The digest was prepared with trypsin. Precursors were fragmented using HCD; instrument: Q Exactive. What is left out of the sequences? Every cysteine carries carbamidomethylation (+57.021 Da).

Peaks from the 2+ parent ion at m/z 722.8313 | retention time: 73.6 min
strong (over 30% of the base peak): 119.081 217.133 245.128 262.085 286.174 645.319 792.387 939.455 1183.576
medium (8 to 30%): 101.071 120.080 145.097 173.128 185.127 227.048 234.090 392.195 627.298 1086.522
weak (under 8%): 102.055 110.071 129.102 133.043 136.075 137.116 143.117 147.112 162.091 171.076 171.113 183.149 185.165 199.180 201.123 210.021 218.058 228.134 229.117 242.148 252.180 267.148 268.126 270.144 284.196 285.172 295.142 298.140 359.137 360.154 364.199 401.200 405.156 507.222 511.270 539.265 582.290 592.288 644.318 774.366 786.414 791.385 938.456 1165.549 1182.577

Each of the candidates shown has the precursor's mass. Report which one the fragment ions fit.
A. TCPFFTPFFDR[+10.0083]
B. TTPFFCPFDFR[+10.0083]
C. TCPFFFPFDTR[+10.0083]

Candidate C: TCPFFFPFDTR[+10.0083]. Ion types: b and y; matched: 8 for A, 1 for B and 11 for C.

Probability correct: 99%
Marked peaks: 120.080 (imm F), 133.043 (imm C(cam)), 185.127 (y(1)), 217.133 (internal PF-CO), 234.090 (a(2)), 245.128 (internal PF), 262.085 (b(2)), 267.148 (internal FF-CO), 286.174 (y(2)), 295.142 (internal FF), 359.137 (b(3)), 360.154 (internal PFD), 392.195 (internal PFF), 401.200 (y(3)), 405.156 (internal CPF), 507.222 (internal FPFD), 539.265 (internal PFFF), 592.288 (y(9)++), 645.319 (y(5)), 792.387 (y(6)), 939.455 (y(7)), 1086.522 (y(8)), 1183.576 (y(9))